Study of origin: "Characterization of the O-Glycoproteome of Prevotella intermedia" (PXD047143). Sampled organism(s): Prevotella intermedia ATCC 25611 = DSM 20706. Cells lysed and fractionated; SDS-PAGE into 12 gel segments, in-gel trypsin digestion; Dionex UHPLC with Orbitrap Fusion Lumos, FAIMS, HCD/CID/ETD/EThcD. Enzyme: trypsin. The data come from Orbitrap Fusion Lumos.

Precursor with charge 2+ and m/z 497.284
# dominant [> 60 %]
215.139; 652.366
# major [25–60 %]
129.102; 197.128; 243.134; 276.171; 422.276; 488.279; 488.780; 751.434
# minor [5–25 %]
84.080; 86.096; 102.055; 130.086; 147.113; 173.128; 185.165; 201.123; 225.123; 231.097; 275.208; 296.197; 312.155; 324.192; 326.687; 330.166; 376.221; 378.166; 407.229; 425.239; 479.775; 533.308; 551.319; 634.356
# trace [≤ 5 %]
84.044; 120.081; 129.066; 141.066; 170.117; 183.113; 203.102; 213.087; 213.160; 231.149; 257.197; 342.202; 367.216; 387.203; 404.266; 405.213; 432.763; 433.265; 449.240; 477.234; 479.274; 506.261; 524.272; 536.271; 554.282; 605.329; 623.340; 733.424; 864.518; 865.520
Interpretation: ELVTEFKK (0.99)
Formula: C46H76N10O14 | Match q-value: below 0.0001 | Residues the ladder does not order: none
What each peak is: Imm-E-H2O at 84.044 | Imm-K-NH3 at 84.080 | Imm-L/I at 86.096 | a(1)+ at 102.055 | Imm-F at 120.081 | y(1)-H2O+ at 129.102 | y(1)-NH3+ at 130.086 | y(1)+ at 147.113 | internal VT-CO at 173.128 | internal VT-H2O at 183.113 | internal LV-CO at 185.165 | internal VT at 201.123 | internal TE-CO at 203.102 | internal TE-H2O at 213.087 | internal LV at 213.160 | a(2)+ at 215.139 | b(2)-H2O+ at 225.123 | internal TE at 231.097 | b(2)+ at 243.134 | y(2)-H2O+ at 257.197 | y(2)+ at 275.208 | internal FK at 276.171 | internal VTE-H2O at 312.155 | b(3)-H2O+ at 324.192 | y(5)++ at 326.687 | internal VTE at 330.166 | b(3)+ at 342.202 | y(6)-H2O++ at 367.216 | y(6)++ at 376.221 | internal TEF at 378.166 | internal EFK-H2O at 387.203 | y(3)-H2O+ at 404.266 | internal EFK at 405.213 | y(3)+ at 422.276 | b(4)-H2O+ at 425.239 | y(7)++ at 432.763 | internal VTEF at 477.234 | prec-H2O++ at 488.279 | internal TEFK at 506.261 | y(4)-H2O+ at 533.308 | y(4)+ at 551.319 | b(5)-H2O+ at 554.282 | y(5)-H2O+ at 634.356 | y(5)+ at 652.366 | y(6)-H2O+ at 733.424 | y(6)+ at 751.434 | y(7)+ at 864.518 | y(7)+ iso1 at 865.520